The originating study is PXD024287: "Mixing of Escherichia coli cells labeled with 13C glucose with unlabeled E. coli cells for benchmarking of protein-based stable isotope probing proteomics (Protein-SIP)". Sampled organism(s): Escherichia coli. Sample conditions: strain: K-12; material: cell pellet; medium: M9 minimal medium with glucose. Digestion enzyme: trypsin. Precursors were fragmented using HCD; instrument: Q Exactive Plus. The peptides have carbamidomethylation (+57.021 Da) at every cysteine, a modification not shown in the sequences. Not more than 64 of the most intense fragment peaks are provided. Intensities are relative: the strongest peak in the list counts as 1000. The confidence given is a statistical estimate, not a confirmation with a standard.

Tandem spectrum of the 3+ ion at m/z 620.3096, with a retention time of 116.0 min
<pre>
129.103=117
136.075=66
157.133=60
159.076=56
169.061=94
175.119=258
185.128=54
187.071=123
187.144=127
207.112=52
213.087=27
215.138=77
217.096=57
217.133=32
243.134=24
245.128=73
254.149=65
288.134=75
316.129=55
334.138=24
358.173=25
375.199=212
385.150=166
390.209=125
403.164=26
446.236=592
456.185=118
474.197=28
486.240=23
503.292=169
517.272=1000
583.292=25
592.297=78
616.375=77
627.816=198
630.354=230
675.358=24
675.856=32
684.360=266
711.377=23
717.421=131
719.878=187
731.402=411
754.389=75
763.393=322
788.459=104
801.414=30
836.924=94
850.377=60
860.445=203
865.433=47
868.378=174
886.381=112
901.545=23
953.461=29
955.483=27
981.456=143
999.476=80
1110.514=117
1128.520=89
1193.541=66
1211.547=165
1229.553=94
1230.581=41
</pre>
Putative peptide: not identified
Measured neutral mass: 1857.907 Da